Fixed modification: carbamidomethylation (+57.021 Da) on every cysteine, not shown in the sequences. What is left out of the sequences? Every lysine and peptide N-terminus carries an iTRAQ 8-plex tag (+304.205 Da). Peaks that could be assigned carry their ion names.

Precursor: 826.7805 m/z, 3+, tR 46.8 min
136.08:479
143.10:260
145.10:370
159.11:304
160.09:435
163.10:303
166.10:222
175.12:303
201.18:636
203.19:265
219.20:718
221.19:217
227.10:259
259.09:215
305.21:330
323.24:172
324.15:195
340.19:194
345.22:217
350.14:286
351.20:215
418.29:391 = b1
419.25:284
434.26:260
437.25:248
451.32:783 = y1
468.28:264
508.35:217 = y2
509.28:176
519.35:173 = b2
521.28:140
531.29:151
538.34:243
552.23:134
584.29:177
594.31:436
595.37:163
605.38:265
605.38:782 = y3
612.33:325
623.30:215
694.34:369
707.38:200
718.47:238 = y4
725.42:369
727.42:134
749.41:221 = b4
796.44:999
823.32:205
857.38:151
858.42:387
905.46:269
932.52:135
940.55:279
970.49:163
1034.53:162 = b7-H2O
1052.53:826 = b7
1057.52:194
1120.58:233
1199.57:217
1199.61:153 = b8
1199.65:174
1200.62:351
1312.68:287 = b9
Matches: {"LTTESSEFLFSDVIPGK": "high"}
Chemical formula: C99[13C]14H180N24[15N]2O35
Explained intensity: 22%
Stretches of unproven order: T3-E4, S5-E7, F10-V13
Apparently also in the isolation window: YGSLAPPELADSLYYADVAR (3+, m/z 825.75): y1 = 175.12; y3 = 345.22; b5 = 796.44; y8 = 970.49; y9 = 1057.52

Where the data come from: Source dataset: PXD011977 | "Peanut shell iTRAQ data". Sample from Arachis hypogaea. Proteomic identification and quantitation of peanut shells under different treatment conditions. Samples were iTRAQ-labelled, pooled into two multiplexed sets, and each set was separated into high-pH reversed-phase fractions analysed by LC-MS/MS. Recorded for this sample: run type: fraction series; material: shell; extract: high-pH reversed-phase peptide fraction; itraq channels: mixed treatment conditions. Digestion: trypsin. Recorded on TripleTOF 5600.